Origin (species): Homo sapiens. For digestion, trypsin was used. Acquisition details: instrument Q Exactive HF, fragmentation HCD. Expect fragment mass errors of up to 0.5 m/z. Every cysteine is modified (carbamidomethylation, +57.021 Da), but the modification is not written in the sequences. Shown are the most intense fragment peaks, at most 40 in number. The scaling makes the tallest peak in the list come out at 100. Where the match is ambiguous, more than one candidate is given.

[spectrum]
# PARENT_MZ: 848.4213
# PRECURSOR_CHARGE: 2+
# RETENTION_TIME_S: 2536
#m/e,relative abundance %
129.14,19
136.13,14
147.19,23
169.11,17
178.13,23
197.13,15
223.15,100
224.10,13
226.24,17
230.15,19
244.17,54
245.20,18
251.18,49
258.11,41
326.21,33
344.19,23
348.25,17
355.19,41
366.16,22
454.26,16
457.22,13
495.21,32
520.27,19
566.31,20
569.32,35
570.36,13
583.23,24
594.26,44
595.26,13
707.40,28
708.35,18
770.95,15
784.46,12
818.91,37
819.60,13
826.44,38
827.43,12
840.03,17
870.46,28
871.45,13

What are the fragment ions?
y1 147.19, y2 244.17, y5 569.32, y7 826.44, b2 251.18, b3 366.16, b4 495.21, b5 594.26, b6 707.40, b7 870.46, y1-H2O 129.14, y2-H2O 226.24, y3-H2O 355.19, y4-H2O 454.26, b3-H2O 348.25, a2 223.15, a5 566.31, Y immonium 136.13, y5 isotope 570.36, b5 isotope 595.26, y7 isotope 827.43, b7 isotope 871.45

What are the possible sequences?
HIDEVIYPCPVEPK [99%]